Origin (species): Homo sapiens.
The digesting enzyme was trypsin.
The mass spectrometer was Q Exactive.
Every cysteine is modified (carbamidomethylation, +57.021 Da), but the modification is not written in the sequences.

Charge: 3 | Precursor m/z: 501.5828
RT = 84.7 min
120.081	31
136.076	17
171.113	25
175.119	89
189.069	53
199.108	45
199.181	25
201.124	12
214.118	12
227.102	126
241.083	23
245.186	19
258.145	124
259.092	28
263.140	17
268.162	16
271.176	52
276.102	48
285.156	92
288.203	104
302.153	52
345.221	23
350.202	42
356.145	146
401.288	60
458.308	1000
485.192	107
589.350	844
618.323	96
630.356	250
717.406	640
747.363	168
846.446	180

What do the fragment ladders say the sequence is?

The precursor appears at m/z 501.5828 with charge 3+; its neutral mass is 1501.727 Da.

Start at 19.018 (water plus a proton) and follow the y series from the C-terminus:
y1 175.119: +156.101 = R
y2 288.203: +113.084 = L/I
y3 401.288: +113.085 = L/I
y4 458.308: +57.020 = G
y5 589.350: +131.042 = M
y6 717.406: +128.056 = Q
y7 846.446: +129.040 = E
From the final y ion to the whole peptide (MH+): 656.29 = a stretch that the mass alone does not identify

In the b series, reading runs from the N-terminus and begins at a proton (1.007):
b2 189.069: +188.062 = a gap (could be G + M, or S + T, in either order)
b3 302.153: +113.084 = L/I

Across the two ladders, b 302.153 to the complement of y 846.446: 355.14 = a stretch that the mass alone does not identify

Putting the steps together: [188.062]L[355.14]EQMGLLR. This is not a full sequence. L = Leu or Ile.

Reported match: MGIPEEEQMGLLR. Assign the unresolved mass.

MG weighs 188.062, for the gap of 188.062.
PEE weighs 355.138, for the gap of 355.14.
Its calculated mass is 1501.727 Da, and the precursor gives 1501.727.

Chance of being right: 0.99
Identified fragments:
y1 175.119
y2 288.203
y3 401.288
y4 458.308
y5 589.350
y6 717.406
y7 846.446
b2 189.069
b3 302.153
y2-NH3 271.176
int GI 171.113
int PE-CO 199.108
int PE 227.102
int EE-H2O 241.083
int EE 259.092
int PEE 356.145